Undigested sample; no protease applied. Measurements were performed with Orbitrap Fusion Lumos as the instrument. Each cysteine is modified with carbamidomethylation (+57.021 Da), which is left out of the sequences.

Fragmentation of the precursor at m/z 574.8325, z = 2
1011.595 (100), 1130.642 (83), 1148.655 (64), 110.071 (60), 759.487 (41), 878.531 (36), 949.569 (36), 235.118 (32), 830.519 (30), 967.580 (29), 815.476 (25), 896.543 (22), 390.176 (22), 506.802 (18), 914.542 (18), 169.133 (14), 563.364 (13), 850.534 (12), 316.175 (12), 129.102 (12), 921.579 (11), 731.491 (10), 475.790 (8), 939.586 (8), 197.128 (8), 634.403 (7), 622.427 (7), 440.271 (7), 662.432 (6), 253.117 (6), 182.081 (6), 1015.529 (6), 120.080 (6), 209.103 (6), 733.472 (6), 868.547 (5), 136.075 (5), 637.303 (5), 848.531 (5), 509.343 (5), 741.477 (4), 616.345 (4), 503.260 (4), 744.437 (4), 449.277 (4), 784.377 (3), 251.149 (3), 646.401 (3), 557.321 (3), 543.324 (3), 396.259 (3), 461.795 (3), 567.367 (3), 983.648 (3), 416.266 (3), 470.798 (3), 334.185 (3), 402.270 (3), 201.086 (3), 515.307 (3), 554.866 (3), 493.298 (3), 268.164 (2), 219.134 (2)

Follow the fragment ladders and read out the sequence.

The precursor has m/z 574.8325 and charge 2+, which gives a neutral mass of 1147.650 Da.

Start at 19.018 (water plus a proton) and follow the y series from the C-terminus:
y1 182.081: +163.063 = Y
y2 253.117: +71.036 = A
y3 390.176: +137.059 = H
y4 503.260: +113.084 = L/I
y5 616.345: +113.085 = L/I
y6 744.437: +128.092 = K
y7 815.476: +71.039 = A
y8 914.542: +99.066 = V
y9 1011.595: +97.053 = P
Remainder from the last y ion to MH+: 137.06 = H

The b-ion series, read from the N-terminus, with a start of 1.007 (one proton):
b2 235.118: +234.111 = a gap consistent with A + Y, or F + S, or H + P
b3 334.185: +99.067 = V
b? 646.401: +312.216 = a gap consistent with R + R
b? 759.487: +113.086 = L/I
b? 896.543: +137.056 = H
b? 967.580: +71.037 = A
Last b -> MH+ - H2O (whole peptide): 163.07 = Y

Matched peptide: HPVAKILHAY. Calculated mass: 1147.650 Da. The ladders do not distinguish L from I.

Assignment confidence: 0.99
Ion assignments:
immonium H	110.071
immonium Y	136.075
int(PV-28)	169.133
y1	182.081
int(PV)	197.128
int(HA)	209.103
b2	235.118
int(LH)	251.149
y2	253.117
int(PVA)	268.164
b3-18	316.175
b3	334.185
y3	390.176
int(PVAK)	396.259
y4	503.260
int(PVAKI)	509.343
b5-18	515.307
y5	616.345
int(PVAKIL)	622.427
b6	646.401
a7	731.491
b7-18	741.477
y6	744.437
b7	759.487
y7	815.476
a8	868.547
b8-18	878.531
b8	896.543
y8	914.542
a9	939.586
b9-18	949.569
b9	967.580
y9	1011.595
prec	1148.655